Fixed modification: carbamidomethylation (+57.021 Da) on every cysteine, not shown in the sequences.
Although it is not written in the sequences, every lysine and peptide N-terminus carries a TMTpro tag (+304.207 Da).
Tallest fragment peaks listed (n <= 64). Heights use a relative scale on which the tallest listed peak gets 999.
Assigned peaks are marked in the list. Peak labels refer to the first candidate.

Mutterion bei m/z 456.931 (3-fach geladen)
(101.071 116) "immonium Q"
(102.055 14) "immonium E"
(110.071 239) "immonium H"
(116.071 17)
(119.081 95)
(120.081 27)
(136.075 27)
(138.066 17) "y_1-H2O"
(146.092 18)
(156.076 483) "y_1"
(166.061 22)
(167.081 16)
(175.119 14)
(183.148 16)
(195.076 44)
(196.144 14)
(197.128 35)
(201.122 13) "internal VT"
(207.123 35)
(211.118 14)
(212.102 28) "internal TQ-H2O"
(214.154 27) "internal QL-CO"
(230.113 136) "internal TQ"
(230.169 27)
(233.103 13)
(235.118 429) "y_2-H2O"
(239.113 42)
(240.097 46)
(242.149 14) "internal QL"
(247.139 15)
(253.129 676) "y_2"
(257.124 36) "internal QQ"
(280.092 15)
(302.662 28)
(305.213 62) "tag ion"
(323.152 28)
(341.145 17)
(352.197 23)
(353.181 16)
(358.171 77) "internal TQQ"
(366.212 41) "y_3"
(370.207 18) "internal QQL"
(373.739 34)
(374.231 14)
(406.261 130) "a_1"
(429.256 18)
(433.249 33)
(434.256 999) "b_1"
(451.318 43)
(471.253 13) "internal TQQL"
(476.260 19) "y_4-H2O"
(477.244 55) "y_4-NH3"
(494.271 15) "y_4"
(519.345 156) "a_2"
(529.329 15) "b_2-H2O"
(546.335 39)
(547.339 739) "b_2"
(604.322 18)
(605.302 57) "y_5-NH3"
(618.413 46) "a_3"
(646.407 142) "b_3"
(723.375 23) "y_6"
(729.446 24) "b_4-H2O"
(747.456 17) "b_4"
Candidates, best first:
1. ELVTQQLPH [99%]
Mods: only the fixed ones | Theoretical neutral mass: 1367.7734 Da | Intensity explained: 85% | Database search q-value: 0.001 | Protein match: Protein S100-A13 (S100A13, Q99584) | Measured neutral mass: 1367.771 Da | Termini: one end was not made by the enzyme | Residues whose order the peaks leave open: none

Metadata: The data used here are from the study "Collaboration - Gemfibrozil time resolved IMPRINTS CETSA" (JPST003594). The sample was sourced from Homo sapiens. enzyme=trypsin. Tandem mass spectra were obtained on Q Exactive by means of HCD fragmentation.